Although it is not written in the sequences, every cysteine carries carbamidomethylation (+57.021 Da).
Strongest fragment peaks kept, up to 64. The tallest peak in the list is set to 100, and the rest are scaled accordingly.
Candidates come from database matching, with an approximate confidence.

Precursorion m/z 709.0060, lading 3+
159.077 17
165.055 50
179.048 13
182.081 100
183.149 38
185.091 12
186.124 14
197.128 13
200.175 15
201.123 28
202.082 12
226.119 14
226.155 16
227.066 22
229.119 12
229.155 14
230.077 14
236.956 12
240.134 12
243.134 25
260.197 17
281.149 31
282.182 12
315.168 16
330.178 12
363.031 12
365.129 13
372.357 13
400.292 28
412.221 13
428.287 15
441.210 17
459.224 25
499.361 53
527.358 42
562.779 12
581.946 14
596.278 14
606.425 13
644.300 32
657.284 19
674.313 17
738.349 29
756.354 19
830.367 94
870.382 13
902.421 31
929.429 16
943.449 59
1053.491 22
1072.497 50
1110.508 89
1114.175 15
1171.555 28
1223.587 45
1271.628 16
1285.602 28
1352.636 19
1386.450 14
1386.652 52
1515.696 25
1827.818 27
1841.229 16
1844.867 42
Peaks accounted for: 182.081 y(1); 281.149 y(2); 738.349 y(6); 1053.491 y(9); 1110.508 y(10); 1223.587 y(11); 1352.636 y(12); 202.082 b(2); 330.178 b(3); 459.224 b(4); 674.313 b(6); 902.421 b(8); 1844.867 b(17); 441.210 b(4)-H2O; 657.284 b(6)-NH3; 756.354 b(7)-NH3; 1827.818 b(17)-NH3; 315.168 internal TNV
Call: SNKETNVEIGESVRGEDVY
Est. probability: 99%
PTMs: none | Matched intensity: 35% | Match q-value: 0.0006 | Taxon: Caenorhabditis elegans | Order not fixed by the main ion series: S1-N2, T5-N6, E11-V13, R14-D17

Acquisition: Sample organism: Caenorhabditis elegans. Experimental condition: strain: syp-4::ha(ie29); gfp::cosa-1(meIs8); genotype: HA-tagged SYP-4, GFP-tagged COSA-1; material: meiotic nuclei from germline; time: young adult (48 hours after L1); medium: peptone-enriched nematode growth medium with E. coli OP50; treatment: bait: anti-HA antibody (SYP-4::HA); extract: anti-HA immunoprecipitation, in-gel digestion. Proteins were subjected to digestion with chymotrypsin.